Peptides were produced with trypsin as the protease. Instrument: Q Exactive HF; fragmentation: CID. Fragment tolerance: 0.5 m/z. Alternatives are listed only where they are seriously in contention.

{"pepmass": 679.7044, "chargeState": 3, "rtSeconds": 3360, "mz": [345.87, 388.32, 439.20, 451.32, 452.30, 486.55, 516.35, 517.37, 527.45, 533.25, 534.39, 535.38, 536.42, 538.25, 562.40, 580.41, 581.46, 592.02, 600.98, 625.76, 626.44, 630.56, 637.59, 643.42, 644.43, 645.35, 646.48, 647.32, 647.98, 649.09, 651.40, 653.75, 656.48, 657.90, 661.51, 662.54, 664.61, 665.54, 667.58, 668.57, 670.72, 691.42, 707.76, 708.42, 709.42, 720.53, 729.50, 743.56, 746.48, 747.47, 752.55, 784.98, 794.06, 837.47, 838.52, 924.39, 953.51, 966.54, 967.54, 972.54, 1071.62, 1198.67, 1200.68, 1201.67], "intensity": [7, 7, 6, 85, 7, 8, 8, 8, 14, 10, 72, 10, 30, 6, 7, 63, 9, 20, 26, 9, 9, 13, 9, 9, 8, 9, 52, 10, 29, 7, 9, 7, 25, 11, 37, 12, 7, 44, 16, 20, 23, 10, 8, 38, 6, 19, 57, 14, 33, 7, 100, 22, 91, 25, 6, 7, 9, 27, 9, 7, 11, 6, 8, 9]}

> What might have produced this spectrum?
1) TK(tmtpro)PDPEVEEQEK(tmtpro) (99%)

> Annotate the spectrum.
451.32 y1, 452.30 y1 iso1, 516.35 b2-H2O, 517.37 b2-NH3, 527.45 b7-H2O^2, 533.25 y6^2, 534.39 b2, 535.38 b2 iso1, 536.42 b7^2, 562.40 y2-H2O, 580.41 y2, 581.46 y2 iso1, 592.02 b8-H2O^2, 600.98 b8^2, 646.48 y8^2, 656.48 b9-H2O^2, 665.54 b9^2, 691.42 y3-NH3, 708.42 y3, 709.42 y3 iso1, 720.53 b10-H2O^2, 729.50 b10^2, 743.56 y10-H2O^2, 746.48 b4, 747.47 b4 iso1, 752.55 y10^2, 784.98 b11-H2O^2, 794.06 b11^2, 837.47 y4, 838.52 y4 iso1, 966.54 y5, 967.54 y5 iso1, 972.54 b6, 1071.62 b7, 1200.68 b8

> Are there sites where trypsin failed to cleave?
It has none.

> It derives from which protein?
Mediator of RNA polymerase II transcription subunit 8 (MED8, Q96G25), residues 111 to 122.

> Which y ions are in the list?
y1, y2, y3, y4, y5, y6, y8 and y10.

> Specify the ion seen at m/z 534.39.
m/z 534.39 is labelled b2, which refers to the first 2 residues (TK), charge 1+.